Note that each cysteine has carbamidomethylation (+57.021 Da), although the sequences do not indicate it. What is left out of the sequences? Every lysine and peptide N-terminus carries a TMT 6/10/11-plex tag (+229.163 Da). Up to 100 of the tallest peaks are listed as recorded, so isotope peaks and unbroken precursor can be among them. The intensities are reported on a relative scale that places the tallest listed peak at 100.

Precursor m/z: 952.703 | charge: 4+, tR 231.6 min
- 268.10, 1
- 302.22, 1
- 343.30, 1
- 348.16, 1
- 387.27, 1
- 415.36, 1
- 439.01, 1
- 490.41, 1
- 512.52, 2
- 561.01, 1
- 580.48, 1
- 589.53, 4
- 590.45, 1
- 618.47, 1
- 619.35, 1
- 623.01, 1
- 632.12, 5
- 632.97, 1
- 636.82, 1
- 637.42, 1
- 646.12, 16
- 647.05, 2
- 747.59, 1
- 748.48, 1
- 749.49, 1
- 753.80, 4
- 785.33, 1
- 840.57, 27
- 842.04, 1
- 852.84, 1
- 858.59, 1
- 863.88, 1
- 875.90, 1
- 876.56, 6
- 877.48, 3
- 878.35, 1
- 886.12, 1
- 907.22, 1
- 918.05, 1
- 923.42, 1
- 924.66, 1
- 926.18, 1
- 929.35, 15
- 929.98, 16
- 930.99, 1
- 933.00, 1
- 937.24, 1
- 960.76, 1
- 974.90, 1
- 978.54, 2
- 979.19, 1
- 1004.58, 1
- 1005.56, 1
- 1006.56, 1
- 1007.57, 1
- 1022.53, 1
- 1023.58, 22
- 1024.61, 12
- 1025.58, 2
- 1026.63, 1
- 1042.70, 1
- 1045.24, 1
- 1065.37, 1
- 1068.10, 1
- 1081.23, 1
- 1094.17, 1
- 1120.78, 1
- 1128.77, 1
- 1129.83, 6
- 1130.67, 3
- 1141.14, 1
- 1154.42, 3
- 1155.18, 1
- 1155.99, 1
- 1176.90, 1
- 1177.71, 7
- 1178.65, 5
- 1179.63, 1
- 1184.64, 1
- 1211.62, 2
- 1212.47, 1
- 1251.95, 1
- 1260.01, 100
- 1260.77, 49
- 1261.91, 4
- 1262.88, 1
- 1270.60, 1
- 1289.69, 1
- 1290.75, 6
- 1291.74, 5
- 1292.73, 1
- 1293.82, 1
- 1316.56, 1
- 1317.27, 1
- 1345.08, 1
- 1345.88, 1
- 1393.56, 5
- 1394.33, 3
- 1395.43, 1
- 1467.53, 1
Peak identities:
y22++: 1260.01
b6: 1023.58
b9++: 646.12
y25+++: 929.35
b6 13C: 1024.61
b8: 1177.71
b5: 876.56
b9: 1290.75
y20++: 1129.83
b8 13C: 1178.65
y25++: 1393.56
b9 13C: 1291.74
b8++: 589.53
b5 13C: 877.48
b6++: 512.52
Leading candidate: LFQEEFPGIPYPPDAAVECHRGECQSEGVLF, 0.60
Observed mass: 3806.783 Da

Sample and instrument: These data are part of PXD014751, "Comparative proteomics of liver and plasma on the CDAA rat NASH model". The sample is from Rattus norvegicus. Sample conditions: strain: Han Wistar (RjHan:WI); time: 12 weeks on diet; diet: CDAA and CSAA animals mixed in one TMT plex. enzyme=trypsin. Precursors were fragmented using CID; instrument: Orbitrap Fusion Lumos. Fragment masses are of low resolution, good to about 0.5 m/z.